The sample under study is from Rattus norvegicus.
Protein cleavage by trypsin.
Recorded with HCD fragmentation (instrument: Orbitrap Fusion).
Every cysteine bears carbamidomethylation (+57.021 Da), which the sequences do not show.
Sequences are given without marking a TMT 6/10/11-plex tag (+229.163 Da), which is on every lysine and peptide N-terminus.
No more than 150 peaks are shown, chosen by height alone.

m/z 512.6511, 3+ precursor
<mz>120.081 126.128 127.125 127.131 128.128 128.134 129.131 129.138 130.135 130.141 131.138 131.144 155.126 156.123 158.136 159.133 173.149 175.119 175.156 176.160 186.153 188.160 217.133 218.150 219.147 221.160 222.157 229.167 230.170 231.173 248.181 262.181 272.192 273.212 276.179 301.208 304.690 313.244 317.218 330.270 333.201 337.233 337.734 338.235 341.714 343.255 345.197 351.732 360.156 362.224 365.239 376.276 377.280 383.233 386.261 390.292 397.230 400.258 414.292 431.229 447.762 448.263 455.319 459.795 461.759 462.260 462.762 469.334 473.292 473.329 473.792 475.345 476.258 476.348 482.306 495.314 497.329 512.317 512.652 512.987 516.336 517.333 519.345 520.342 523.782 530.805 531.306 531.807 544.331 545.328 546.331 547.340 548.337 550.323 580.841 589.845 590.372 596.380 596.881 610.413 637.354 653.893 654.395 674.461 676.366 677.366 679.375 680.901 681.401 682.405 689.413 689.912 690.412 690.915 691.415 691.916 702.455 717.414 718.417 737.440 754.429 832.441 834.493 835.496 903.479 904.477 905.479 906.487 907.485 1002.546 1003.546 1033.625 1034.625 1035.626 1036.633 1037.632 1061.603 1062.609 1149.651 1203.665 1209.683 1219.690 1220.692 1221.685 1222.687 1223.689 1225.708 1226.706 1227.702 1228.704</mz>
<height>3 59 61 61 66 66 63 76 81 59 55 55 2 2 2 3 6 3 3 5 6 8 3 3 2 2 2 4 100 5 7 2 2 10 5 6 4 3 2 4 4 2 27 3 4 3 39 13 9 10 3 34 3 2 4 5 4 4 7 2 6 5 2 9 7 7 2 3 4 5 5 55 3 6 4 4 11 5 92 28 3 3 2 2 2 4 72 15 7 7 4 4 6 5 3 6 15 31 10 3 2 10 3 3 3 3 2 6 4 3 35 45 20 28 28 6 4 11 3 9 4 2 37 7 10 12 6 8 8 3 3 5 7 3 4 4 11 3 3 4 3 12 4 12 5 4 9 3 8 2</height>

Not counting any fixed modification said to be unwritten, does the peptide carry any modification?
The answer is no.

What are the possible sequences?
DKPFDVK (confidence 99%)

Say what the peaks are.
230.17,cleaved tag
512.65,p^3+
130.14,reporter ion
129.14,reporter ion
531.31,b5^2+
128.13,reporter ion
128.13,reporter ion
129.13,reporter ion
127.13,reporter ion
127.13,reporter ion
130.14,reporter ion
126.13,reporter ion
131.14,reporter ion
475.35,y2
131.14,reporter ion
345.20,b1
834.49,y5
376.28,y1
596.38,y6^2+
512.99,p^3+ 13C
590.37,y3
531.81,b5^2+ 13C
351.73,b2^2+
717.41,int KPFD
1061.60,b5
596.88,y6^2+ 13C
737.44,y4
360.16,int PFD
835.50,y5 13C
476.35,y2 13C
231.17,cleaved tag 13C
473.79,b4^2+
400.26,b3^2+
702.46,b2
377.28,y1 13C
580.84,b6^2+
1062.61,b5 13C
674.46,a2
120.08,immonium F
718.42,int KPFD 13C

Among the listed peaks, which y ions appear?
y1, y2, y3, y4, y5 and y6.

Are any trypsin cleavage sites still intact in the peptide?
No, none.